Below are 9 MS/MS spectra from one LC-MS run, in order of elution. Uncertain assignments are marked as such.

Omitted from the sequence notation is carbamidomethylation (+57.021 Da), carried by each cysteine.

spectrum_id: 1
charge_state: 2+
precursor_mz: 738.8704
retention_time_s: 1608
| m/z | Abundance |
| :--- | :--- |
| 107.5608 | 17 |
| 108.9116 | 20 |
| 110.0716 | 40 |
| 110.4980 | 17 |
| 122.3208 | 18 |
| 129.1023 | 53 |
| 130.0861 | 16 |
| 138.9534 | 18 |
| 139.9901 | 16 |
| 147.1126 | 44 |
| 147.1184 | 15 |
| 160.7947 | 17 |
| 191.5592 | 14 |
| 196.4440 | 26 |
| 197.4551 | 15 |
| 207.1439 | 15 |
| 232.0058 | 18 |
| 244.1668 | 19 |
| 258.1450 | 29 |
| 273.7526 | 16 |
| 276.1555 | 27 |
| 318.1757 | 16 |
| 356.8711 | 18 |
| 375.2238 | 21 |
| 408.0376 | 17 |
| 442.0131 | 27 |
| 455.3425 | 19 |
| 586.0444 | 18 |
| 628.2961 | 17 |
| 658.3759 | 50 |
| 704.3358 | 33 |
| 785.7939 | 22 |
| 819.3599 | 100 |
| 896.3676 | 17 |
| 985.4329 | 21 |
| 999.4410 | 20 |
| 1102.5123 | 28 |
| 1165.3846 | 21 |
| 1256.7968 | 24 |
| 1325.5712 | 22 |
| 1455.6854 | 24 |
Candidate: RYAPTDDPSVVEK - 90%
Interpreted peaks: 819.3599 -> b7, 129.1023 -> y1-H2O, 658.3759 -> y6, 147.1126 -> y1, 704.3358 -> b6, 258.1450 -> y2-H2O, 1102.5123 -> b10, 276.1555 -> y2, 375.2238 -> y3, 985.4329 -> b9-H2O, 130.0861 -> y1-NH3

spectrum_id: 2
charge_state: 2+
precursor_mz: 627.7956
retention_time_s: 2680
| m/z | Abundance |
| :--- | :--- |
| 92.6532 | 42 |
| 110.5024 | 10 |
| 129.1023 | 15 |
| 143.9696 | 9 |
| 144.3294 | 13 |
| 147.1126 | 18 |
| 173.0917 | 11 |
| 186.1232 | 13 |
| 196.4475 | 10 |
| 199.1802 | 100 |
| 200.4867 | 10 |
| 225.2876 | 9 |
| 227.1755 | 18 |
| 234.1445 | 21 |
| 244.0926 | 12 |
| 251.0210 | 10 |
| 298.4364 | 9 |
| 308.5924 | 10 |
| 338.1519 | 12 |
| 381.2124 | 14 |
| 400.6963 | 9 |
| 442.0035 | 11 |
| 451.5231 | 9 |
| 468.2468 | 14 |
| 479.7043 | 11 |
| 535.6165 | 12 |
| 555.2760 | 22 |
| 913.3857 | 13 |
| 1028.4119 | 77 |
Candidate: LLDDDQSSFSK - 99%
Interpreted peaks: 199.1802 -> a2, 1028.4119 -> y9, 555.2760 -> y5, 234.1445 -> y2, 147.1126 -> y1, 227.1755 -> b2, 129.1023 -> y1-H2O, 468.2468 -> y4, 381.2124 -> y3, 913.3857 -> y8, 244.0926 -> internal DQ

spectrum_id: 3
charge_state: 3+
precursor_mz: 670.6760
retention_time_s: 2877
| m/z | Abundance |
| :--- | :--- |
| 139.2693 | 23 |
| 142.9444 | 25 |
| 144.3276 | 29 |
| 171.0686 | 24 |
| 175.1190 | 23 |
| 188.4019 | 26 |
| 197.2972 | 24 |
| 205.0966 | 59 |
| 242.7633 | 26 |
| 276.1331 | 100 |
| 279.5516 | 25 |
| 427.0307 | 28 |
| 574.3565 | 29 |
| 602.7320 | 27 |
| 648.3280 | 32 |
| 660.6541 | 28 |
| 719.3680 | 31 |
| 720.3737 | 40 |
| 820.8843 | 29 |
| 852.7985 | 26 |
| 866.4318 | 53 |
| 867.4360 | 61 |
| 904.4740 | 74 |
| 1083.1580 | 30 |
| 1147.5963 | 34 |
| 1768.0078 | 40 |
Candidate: FGALTSAGSAGSVGSADVEAKK - 90%
Interpreted peaks: 276.1331 -> b3, 904.4740 -> y9, 205.0966 -> b2, 1147.5963 -> y12, 648.3280 -> b7, 574.3565 -> y5

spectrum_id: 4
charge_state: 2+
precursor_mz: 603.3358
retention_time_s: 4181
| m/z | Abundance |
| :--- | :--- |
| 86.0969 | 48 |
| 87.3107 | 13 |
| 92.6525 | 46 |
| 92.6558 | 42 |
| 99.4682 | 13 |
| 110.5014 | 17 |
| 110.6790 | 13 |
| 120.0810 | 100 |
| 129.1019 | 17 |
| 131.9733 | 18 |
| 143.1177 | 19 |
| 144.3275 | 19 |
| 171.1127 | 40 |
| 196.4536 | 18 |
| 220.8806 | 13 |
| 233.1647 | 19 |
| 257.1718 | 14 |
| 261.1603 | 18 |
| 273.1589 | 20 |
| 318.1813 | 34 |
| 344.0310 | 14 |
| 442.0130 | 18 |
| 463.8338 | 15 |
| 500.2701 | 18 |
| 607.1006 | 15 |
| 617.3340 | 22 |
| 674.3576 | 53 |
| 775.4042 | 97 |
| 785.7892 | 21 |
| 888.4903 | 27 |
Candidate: VAFITGGGTGLGR - 90%
Interpreted peaks: 120.0810 -> imm. F, 775.4042 -> y9, 674.3576 -> y8, 86.0969 -> imm. L/I, 171.1127 -> b2, 318.1813 -> b3, 888.4903 -> y10, 617.3340 -> y7, 233.1647 -> internal FI-CO, 143.1177 -> a2, 261.1603 -> internal FI

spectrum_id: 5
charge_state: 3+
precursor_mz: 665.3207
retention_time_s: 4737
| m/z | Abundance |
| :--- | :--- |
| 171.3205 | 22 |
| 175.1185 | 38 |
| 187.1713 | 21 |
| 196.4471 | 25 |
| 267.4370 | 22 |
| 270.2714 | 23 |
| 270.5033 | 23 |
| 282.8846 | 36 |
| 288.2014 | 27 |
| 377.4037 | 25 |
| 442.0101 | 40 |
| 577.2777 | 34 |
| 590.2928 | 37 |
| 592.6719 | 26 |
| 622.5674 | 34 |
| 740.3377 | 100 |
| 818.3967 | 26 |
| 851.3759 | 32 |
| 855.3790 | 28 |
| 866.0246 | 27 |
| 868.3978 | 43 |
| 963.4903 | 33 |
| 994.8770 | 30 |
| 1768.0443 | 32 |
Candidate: QLVHELDQYQYCELR - 90%
Interpreted peaks: 740.3377 -> y5, 868.3978 -> y6, 175.1185 -> y1, 590.2928 -> b5-NH3, 577.2777 -> y4, 963.4903 -> b8, 851.3759 -> y6-NH3, 288.2014 -> y2, 818.3967 -> b7-NH3

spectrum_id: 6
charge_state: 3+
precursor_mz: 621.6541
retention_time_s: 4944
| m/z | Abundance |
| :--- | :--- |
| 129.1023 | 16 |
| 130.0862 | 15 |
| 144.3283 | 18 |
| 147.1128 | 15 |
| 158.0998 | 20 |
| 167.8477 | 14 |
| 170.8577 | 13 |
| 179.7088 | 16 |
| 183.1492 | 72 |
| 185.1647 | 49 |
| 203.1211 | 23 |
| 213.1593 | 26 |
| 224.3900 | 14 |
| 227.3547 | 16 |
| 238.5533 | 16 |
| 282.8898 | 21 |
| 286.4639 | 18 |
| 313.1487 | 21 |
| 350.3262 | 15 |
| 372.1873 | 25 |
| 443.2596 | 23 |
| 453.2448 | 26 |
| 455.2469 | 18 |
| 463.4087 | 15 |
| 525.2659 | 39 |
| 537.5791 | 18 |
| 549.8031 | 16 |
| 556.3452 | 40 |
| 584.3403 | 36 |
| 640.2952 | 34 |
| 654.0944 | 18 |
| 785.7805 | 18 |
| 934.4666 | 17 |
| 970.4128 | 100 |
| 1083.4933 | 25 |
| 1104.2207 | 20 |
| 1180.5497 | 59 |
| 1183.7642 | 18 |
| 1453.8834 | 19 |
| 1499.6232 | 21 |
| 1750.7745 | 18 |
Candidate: VLSGGGLVPIGGSEDTGGYK - 90%
Interpreted peaks: 970.4128 -> y10, 1180.5497 -> y12, 185.1647 -> a2, 556.3452 -> a7, 525.2659 -> y5, 584.3403 -> b7, 640.2952 -> y6, 453.2448 -> b6-H2O, 213.1593 -> b2, 1083.4933 -> y11, 129.1023 -> y1-H2O, 147.1128 -> y1, 130.0862 -> y1-NH3

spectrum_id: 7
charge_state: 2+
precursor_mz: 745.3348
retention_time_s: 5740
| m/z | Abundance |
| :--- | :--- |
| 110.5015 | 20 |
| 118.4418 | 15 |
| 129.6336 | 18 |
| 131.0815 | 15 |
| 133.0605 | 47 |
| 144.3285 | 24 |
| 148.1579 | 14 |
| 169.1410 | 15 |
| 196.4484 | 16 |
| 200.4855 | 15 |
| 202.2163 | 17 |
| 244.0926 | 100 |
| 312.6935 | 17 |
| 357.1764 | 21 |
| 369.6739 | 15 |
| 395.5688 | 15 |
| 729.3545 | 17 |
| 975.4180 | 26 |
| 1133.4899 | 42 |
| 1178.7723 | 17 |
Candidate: DQLSADMYNFASK - 90%
Interpreted peaks: 244.0926 -> b2, 1133.4899 -> y10, 975.4180 -> y8, 357.1764 -> b3, 729.3545 -> y6

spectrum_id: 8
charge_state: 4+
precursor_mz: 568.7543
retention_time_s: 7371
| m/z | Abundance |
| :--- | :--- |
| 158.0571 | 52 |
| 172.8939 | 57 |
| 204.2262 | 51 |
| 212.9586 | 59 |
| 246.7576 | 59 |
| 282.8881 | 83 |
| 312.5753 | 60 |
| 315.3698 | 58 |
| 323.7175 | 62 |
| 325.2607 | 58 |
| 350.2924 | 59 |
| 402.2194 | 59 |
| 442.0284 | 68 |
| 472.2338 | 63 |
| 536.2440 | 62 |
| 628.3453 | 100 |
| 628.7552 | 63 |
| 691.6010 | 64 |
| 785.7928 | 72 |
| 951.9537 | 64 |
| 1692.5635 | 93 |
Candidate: DGLLSEKEASCQTSTEEMEK - 60%
Interpreted peaks: 472.2338 -> b9^2, 536.2440 -> y4

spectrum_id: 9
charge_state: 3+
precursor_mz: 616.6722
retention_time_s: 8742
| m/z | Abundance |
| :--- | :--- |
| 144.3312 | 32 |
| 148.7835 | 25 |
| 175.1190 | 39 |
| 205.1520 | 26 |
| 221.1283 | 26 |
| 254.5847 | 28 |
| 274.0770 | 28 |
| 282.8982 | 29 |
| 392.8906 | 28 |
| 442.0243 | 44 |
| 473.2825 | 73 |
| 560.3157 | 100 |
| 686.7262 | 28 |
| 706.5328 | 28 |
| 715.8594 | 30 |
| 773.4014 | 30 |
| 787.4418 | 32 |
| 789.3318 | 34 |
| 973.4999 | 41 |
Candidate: FTLITWIGENISGLQR - 90%
Interpreted peaks: 560.3157 -> y5, 473.2825 -> y4, 973.4999 -> y9, 175.1190 -> y1, 787.4418 -> y7, 221.1283 -> a2

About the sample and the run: Origin (species): Sparus aurata. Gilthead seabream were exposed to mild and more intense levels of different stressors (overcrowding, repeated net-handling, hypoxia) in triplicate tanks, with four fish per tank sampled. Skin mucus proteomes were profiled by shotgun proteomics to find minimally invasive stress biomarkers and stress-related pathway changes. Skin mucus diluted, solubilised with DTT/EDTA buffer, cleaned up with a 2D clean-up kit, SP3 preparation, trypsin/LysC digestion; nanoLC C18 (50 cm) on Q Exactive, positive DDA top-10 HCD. The sample: material: skin mucus; treatment: hypoxia. Digestion enzyme: trypsin. Spectrometer: Q Exactive.